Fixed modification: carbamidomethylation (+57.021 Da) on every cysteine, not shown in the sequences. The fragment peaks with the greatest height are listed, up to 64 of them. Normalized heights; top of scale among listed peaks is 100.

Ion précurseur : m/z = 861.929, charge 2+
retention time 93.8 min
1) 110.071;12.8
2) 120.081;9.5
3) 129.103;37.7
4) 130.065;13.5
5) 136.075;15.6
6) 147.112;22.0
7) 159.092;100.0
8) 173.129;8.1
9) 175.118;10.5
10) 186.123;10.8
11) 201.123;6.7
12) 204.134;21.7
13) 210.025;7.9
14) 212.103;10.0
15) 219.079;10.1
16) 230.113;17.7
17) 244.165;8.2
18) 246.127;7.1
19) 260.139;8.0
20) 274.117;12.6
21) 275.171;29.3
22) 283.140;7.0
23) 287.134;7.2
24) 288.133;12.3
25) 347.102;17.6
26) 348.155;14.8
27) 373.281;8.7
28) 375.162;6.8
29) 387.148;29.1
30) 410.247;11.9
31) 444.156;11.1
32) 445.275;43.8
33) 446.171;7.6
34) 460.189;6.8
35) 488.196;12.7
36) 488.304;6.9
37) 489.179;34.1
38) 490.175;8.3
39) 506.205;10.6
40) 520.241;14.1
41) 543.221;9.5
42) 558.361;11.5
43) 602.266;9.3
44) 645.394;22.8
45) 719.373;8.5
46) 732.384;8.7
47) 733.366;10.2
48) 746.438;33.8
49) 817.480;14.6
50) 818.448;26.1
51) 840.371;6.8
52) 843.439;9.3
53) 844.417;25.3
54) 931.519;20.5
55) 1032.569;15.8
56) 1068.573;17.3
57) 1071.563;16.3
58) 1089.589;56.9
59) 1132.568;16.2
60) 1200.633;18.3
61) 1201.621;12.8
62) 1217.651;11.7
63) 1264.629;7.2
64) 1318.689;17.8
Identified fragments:
| m/z | ion |
|---|---|
| 147.112 | y1 |
| 204.134 | y2 |
| 275.171 | y3 |
| 445.275 | y5 |
| 558.361 | y6 |
| 645.394 | y7 |
| 746.438 | y8 |
| 817.480 | y9 |
| 931.519 | y10 |
| 1032.569 | y11 |
| 1089.589 | y12 |
| 1217.651 | y13 |
| 1318.689 | y14 |
| 219.079 | b2 |
| 506.205 | b4 |
| 129.103 | y1-H2O |
| 186.123 | y2-H2O |
| 1200.633 | y13-NH3 |
| 387.148 | b3-H2O |
| 488.196 | b4-H2O |
| 173.129 | int(SL-CO) |
| 201.123 | int(SL) |
| 212.103 | int(TQ-H2O) |
| 230.113 | int(TQ) |
| 260.139 | int(WT-CO) |
| 274.117 | int(SW) |
| 287.134 | int(TQG) |
| 288.133 | int(WT) |
| 159.092 | W immonium |
Peptide candidates:
- MSWTQGTNATSLGLAGK [99%]
Chemical formula: C73H119N21O25S
Matched intensity: 60%
Backbone bonds with an ion: 14 of 16
Specificity: one end was not made by the enzyme
Stretches of unproven order: M1-S2, G13-L14

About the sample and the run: organism=Dreissena rostriformis bugensis. Sample conditions: material: digestive gland. Protease for the digest: trypsin. Instrument used: Q Exactive HF-X.